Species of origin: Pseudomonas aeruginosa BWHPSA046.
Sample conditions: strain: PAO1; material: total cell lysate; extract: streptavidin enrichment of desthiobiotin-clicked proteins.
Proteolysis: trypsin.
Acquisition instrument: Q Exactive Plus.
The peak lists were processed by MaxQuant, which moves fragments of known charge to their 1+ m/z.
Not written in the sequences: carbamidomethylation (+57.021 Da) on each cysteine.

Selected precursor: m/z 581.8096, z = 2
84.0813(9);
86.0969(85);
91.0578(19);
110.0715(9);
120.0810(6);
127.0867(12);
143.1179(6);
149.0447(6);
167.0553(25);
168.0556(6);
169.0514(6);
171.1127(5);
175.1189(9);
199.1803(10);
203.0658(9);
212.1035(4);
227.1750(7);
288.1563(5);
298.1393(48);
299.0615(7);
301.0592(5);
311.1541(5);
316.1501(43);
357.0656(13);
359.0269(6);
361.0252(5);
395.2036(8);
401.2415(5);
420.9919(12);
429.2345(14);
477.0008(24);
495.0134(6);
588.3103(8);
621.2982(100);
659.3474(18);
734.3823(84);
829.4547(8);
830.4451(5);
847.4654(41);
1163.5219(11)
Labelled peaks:
y1 175.1189
y3 395.2036
y5 621.2982
y5²⁺ 311.1541
y6 734.3823
y7 847.4654
b2 203.0658
b3 316.1501
b4 429.2345
y7-H2O 829.4547
y7-NH3 830.4451
b3-H2O 298.1393
a3 288.1563
a4 401.2415
internal LI-CO 199.1803
internal LI 227.1750
immonium L/I 86.0969
Plausible peptides: {"DSLILPEGYR": "99%"}
Elemental formula: C52H83N13O17
Matched intensity: 68%
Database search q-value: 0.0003
Order not fixed by the main ion series: D1-S2, P6-E7, G8-Y9